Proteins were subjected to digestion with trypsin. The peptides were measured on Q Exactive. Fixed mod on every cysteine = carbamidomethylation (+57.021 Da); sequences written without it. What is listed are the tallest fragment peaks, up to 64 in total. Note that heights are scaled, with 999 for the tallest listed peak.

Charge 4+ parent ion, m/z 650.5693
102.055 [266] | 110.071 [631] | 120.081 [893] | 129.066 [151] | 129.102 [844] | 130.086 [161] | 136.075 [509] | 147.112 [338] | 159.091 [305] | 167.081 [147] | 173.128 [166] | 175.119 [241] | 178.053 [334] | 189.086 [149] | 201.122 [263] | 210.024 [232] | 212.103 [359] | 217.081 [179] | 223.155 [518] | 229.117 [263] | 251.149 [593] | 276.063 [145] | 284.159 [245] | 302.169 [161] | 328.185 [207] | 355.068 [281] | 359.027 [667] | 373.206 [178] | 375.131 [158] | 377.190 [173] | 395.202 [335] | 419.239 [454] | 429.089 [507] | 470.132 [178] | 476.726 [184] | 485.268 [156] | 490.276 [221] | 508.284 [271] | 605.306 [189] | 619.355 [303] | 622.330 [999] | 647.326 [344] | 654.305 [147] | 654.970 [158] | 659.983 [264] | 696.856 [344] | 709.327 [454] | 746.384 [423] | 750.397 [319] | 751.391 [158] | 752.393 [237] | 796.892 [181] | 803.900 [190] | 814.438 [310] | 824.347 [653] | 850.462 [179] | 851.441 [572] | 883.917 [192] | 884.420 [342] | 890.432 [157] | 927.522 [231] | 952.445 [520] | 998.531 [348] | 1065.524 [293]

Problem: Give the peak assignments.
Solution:
m/z 622.330: b6
m/z 824.347: y7
m/z 110.071: Imm-H
m/z 251.149: b2
m/z 952.445: y8
m/z 223.155: a2
m/z 136.075: Imm-Y
m/z 709.327: y6
m/z 746.384: y13²⁺
m/z 212.103: NP internal
m/z 696.856: y12²⁺
m/z 647.326: y11²⁺
m/z 884.420: y15²⁺ iso1
m/z 395.202: b4
m/z 1065.524: y9
m/z 508.284: b5
m/z 102.055: Imm-E
m/z 659.983: y17³⁺
m/z 201.122: SI internal
m/z 229.117: VE internal
m/z 175.119: y1
m/z 490.276: b5-H2O
m/z 328.185: VVE internal
m/z 883.917: y15²⁺
m/z 803.900: y14²⁺
m/z 605.306: b6-NH3
m/z 476.726: y8²⁺
m/z 377.190: b4-H2O
m/z 173.128: SI-CO internal
m/z 375.131: CDV internal
m/z 276.063: CD internal

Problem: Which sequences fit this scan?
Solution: HIGSINPNCDVVEVIKDGYENAR
Conf.: secure, 99%

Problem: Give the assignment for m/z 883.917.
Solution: Assignment for m/z 883.917: y15²⁺, i.e. the last 15 residues (CDVVEVIKDGYENAR), charge 2+.

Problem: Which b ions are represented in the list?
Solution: b2, b4, b5 and b6.

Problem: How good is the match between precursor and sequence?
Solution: The error is -0.6 ppm relative to the theoretical m/z of 650.5697.